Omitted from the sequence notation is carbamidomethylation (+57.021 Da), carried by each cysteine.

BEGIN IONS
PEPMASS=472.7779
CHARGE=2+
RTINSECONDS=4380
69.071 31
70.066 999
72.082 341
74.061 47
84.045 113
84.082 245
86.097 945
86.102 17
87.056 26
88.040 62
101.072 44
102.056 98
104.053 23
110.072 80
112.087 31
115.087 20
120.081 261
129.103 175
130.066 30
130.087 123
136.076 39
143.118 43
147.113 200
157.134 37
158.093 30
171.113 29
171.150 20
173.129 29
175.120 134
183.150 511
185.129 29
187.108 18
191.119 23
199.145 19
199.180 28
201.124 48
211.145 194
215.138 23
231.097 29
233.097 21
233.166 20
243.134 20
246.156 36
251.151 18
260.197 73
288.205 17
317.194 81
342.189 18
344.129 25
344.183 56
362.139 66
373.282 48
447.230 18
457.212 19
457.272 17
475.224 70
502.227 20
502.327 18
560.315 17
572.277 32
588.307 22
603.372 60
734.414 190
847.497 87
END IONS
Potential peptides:
1. PLMTELLK	99%
Calculated monoisotopic mass: 943.5412 Da
Error: +0.0 ppm
Explained intensity: 72%
Bond coverage: 7 of 7
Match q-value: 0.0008
Neutral mass: 943.541 Da
Order taken from the database: none
Fragment ions:
- immonium P, 70.066
- immonium L/I, 86.097
- a2, 183.150
- immonium K-NH3, 84.082
- y1, 147.113
- b2, 211.145
- y6, 734.414
- y1-H2O, 129.103
- y1-NH3, 130.087
- immonium E-H2O, 84.045
- immonium E, 102.056
- y7, 847.497
- y2, 260.197
- int LMTE, 475.224
- int MTE, 362.139
- y5, 603.372
- int TEL, 344.183
- y3, 373.282
- immonium T, 74.061
- b5, 572.277
- int TE, 231.097
- int MTE-H2O, 344.129
- immonium M, 104.053
- int EL-CO, 215.138
- int MT, 233.097
- int EL, 243.134
- b3, 342.189
- y4, 502.327

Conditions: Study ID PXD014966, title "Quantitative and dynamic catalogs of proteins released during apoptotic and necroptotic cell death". Sample source (organism): Homo sapiens. Protein digestion was performed with trypsin. Dissociation method: HCD.